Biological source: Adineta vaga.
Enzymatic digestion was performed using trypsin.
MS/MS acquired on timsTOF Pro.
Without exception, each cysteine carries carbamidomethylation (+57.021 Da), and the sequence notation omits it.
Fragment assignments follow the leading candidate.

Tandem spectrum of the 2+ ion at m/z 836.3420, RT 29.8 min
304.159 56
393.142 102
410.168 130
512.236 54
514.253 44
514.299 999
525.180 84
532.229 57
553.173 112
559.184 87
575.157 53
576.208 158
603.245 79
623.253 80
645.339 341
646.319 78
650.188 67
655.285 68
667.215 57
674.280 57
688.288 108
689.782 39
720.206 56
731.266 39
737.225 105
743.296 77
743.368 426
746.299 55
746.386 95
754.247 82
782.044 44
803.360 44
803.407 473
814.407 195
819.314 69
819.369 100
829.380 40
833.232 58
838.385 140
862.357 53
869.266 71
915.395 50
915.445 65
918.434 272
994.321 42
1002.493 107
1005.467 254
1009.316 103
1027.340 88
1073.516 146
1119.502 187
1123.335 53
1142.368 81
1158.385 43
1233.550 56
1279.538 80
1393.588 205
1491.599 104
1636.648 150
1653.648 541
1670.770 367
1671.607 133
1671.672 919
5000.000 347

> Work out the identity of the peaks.
m/z 514.299: y4
m/z 1671.672: precursor
m/z 803.407: y7
m/z 645.339: y5
m/z 918.434: y8
m/z 1005.467: y9
m/z 1393.588: y12
m/z 1119.502: y10
m/z 553.173: b4
m/z 688.288: y12-H2O++
m/z 737.225: b6-NH3
m/z 1491.599: y13-NH3
m/z 393.142: b3
m/z 746.386: y6
m/z 1027.340: b9
m/z 525.180: a4
m/z 754.247: b6
m/z 1279.538: y11
m/z 869.266: b7
m/z 650.188: b5-NH3
m/z 667.215: b5
m/z 304.159: y2
m/z 746.299: y13-NH3++
m/z 1158.385: b10

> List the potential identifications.
YDNCNSDGTMPIER
Reliability: 0.99